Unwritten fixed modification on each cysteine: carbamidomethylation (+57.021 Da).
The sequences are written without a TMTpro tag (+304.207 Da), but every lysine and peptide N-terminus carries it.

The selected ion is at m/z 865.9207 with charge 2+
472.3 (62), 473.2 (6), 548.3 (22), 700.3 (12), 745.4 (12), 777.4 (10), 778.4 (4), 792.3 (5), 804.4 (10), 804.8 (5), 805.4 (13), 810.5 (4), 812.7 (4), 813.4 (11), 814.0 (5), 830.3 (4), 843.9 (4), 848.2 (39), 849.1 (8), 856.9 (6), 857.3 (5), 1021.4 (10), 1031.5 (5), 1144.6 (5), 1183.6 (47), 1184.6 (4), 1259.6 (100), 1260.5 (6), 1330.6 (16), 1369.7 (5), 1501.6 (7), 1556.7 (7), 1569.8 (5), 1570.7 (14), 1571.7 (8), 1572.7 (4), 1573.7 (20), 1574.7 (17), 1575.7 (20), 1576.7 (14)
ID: GGEPCPELDAPER
How sure: high
Molecular formula: C66[13C]7H116N18[15N]2O26S
Precursor error: +0.1 ppm
Bond coverage: 8 of 12
Protein's organism: Streptomyces formicae
Neutral mass: 1729.827 Da
Residues whose order the peaks leave open: G2-E3, P4-C5, P6-E7, P11-E12
Peaks accounted for: 472.3 y4+ | 473.2 y4+ isotope | 548.3 b3+ | 700.3 y6+ | 777.4 a5+ | 805.4 b5+ | 856.9 parent-H2O++ | 1031.5 b7+ | 1144.6 b8+ | 1183.6 y10+ | 1184.6 y10+ isotope | 1259.6 b9+ | 1260.5 b9+ isotope | 1330.6 b10+ | 1369.7 y12+ | 1556.7 b12+

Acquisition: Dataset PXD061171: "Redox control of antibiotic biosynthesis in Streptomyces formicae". Species: Streptomyces formicae. Conditions of this sample: material: whole-cell biomass; medium: SFM agar; time: 5 days growth. Enzyme used for proteolysis: trypsin. The measurements used Orbitrap Eclipse as the mass spectrometer and CID for fragmentation. Fragments were measured at unit resolution, so match them within 0.5 m/z.